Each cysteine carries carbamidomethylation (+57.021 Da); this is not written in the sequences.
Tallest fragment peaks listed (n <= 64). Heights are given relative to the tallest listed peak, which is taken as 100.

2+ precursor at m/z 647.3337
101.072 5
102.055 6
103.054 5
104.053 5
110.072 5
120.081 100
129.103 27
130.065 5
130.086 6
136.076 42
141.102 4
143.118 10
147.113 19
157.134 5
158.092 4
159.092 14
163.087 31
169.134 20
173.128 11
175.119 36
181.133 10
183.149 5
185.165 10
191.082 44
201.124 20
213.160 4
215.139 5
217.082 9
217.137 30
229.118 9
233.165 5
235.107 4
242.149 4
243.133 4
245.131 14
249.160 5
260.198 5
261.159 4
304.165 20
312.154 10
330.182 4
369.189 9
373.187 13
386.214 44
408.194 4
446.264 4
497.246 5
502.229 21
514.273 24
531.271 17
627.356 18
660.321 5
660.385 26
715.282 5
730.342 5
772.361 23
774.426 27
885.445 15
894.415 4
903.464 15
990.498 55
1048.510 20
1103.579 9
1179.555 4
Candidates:
#1 [+43.0058]-FISEFLQPNR [99%]
Calculated mass: 1292.6513 Da
Precursor mass error: +1.2 ppm
Backbone bonds with an ion: 8 of 9
Protein: 2'-5'-oligoadenylate synthase 3 (OAS3, Q9Y6K5)
Location: 758-767
Observed mass: 1292.653 Da
Order not fixed by the main ion series: P8-N9
Annotated peaks: 175.119 -> y1, 386.214 -> y3, 514.273 -> y4, 627.356 -> y5, 774.426 -> y6, 903.464 -> y7, 990.498 -> y8, 1103.579 -> y9, 191.082 -> b1, 304.165 -> b2, 158.092 -> y1-17, 369.189 -> y3-17, 497.246 -> y4-17, 373.187 -> b3-18, 502.229 -> b4-18, 163.087 -> a1, 173.128 -> int(IS-28), 201.124 -> int(IS), 217.082 -> int(SE), 233.165 -> int(FL-28), 242.149 -> int(LQ), 261.159 -> int(FL), 101.072 -> imm(Q), 102.055 -> imm(E), 120.081 -> imm(F)

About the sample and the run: The specimen is from Homo sapiens. Sample details: material: bladder tissue; method: LC-MS/MS, Q Exactive HF. Digested with trypsin. The peptide ions were fragmented by HCD.